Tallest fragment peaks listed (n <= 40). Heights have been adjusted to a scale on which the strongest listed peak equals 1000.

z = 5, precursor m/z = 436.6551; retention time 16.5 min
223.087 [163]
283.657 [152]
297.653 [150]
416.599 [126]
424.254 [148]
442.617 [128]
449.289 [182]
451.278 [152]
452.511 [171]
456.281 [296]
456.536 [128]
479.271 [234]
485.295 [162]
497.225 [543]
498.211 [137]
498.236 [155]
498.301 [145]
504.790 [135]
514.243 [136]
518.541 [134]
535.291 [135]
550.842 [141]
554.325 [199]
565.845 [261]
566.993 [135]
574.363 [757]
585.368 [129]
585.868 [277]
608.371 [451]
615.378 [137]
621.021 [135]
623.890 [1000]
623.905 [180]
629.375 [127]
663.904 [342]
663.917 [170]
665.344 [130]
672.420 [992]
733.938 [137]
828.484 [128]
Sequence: GNWRPPQPVKGRVVRASFK
Confidence: about even, 60%
Observed mass: 2178.239 Da
Peaks accounted for:
223.087 [163] = ?
283.657 [152] = ?
297.653 [150] = ?
416.599 [126] = ?
424.254 [148] = ?
442.617 [128] = ?
449.289 [182] = ?
451.278 [152] = ?
452.511 [171] = ?
456.281 [296] = ?
456.536 [128] = ?
479.271 [234] = internal RPPQ
485.295 [162] = ?
497.225 [543] = b4-17
498.211 [137] = ?
498.236 [155] = ?
498.301 [145] = ?
504.790 [135] = ?
514.243 [136] = b4
518.541 [134] = ?
535.291 [135] = ?
550.842 [141] = ?
554.325 [199] = ?
565.845 [261] = y10-17(2+)
566.993 [135] = ?
574.363 [757] = y10(2+)
585.368 [129] = ?
585.868 [277] = ?
608.371 [451] = ?
615.378 [137] = y11-17(2+)
621.021 [135] = ?
623.890 [1000] = y11(2+)
623.905 [180] = ?
629.375 [127] = ?
663.904 [342] = y12-17(2+)
663.917 [170] = ?
665.344 [130] = ?
672.420 [992] = y12(2+)
733.938 [137] = ?
828.484 [128] = ?

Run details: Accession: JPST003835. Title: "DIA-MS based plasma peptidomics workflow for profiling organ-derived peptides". The analysed material came from Mus musculus. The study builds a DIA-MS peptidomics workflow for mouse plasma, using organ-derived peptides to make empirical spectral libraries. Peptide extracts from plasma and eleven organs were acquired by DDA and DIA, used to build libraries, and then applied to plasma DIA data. Conditions of this sample: material: liver; extract: endogenous peptide extract. Note that the peptides were measured with no protease digestion. Acquisition was done on timsTOF HT.